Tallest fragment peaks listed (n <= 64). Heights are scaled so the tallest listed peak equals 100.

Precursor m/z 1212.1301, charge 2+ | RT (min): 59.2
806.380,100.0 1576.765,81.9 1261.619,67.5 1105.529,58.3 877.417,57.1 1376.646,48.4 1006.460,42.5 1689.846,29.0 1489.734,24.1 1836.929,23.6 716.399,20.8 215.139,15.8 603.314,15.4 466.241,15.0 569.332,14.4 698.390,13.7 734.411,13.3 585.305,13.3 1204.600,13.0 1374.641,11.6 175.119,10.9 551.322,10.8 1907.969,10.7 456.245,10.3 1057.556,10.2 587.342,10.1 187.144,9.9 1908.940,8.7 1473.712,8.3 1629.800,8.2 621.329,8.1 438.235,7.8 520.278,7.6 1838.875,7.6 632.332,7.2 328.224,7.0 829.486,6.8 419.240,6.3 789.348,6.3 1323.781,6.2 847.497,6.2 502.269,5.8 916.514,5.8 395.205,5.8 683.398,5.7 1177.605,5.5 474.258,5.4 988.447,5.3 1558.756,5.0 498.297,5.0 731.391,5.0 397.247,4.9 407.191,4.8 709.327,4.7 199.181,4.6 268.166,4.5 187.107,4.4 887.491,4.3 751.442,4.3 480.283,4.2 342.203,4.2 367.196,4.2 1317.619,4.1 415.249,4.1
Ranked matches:
1. TLISTAFISLDGVVEAPGGEAGYR | 0.99
Modified residues: none
Elemental formula: C108H171N27O36
Theoretical neutral mass: 2422.2380 Da
Precursor mass error: +3.2 ppm
Bond coverage: 17 of 23
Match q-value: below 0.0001
Species: Frankia alni
Measured neutral mass: 2422.246 Da
Assignments:
  806.380 y8
  1576.765 y16
  1261.619 y13
  1105.529 y11
  877.417 y9
  1376.646 y14
  1006.460 y10
  1689.846 y17
  1489.734 y15
  1836.929 y18
  716.399 b7-H2O
  215.139 b2
  466.241 y4
  569.332 b6-H2O
  734.411 b7
  1204.600 y12
  175.119 y1
  587.342 b6
  187.144 a2
  328.224 b3
  829.486 b8-H2O
  789.348 y8-NH3
  847.497 b8
  916.514 b9-H2O
  395.205 y3
  988.447 y10-H2O
  1558.756 y16-H2O
  498.297 b5-H2O
  397.247 b4-H2O
  407.191 STAF internal
  709.327 y7

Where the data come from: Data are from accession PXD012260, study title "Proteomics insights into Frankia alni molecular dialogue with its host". The analysed material came from Frankia alni ACN14a. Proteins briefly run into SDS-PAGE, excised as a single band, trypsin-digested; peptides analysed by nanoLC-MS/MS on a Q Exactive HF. Conditions of this sample: strain: ACN14a. The proteins had been digested by trypsin.